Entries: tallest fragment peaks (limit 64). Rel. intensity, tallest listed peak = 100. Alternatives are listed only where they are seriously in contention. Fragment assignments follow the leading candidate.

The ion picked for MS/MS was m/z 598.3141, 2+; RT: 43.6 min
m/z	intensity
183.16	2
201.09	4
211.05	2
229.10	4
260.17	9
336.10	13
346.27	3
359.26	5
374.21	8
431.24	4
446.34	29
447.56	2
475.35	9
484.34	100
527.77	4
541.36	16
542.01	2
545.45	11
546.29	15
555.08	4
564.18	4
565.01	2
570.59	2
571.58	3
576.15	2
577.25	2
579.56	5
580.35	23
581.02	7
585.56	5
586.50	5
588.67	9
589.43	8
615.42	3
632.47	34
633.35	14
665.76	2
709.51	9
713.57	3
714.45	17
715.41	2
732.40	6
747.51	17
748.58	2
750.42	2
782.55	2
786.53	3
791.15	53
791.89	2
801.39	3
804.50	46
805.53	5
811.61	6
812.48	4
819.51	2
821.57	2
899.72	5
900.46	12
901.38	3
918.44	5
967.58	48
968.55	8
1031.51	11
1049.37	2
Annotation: 201.09 [a2], 229.10 [b2], 260.17 [y2], 359.26 [y3], 374.21 [b3-18], 431.24 [b4-18], 446.34 [y4], 475.35 [y9-18^2], 484.34 [y9^2], 545.45 [y5], 546.29 [b5-18], 564.18 [b5], 565.01 [b5 isotope], 615.42 [y6-17], 632.47 [y6], 732.40 [b7-18], 747.51 [y7], 748.58 [y7 isotope], 750.42 [b7], 786.53 [y8-18], 804.50 [y8], 805.53 [y8 isotope], 819.51 [b8-18], 918.44 [b9-18], 967.58 [y9], 968.55 [y9 isotope], 1031.51 [b10-18]
Sequence: EVYGDSVSVLK - secure, 99%
Elemental formula: C53H86N12O19
Theoretical neutral mass: 1194.6132 Da
Share of listed intensity explained: 61%
Backbone bonds with an ion: 8 of 10
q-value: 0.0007
Order taken from the database: E1-V2, L10-K11

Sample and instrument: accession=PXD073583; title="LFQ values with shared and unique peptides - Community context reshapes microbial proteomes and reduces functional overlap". Experimental condition: medium: YCFA medium. Proteolysis: trypsin. Fragmentation used: CID. Expect fragment mass errors of up to 0.5 m/z.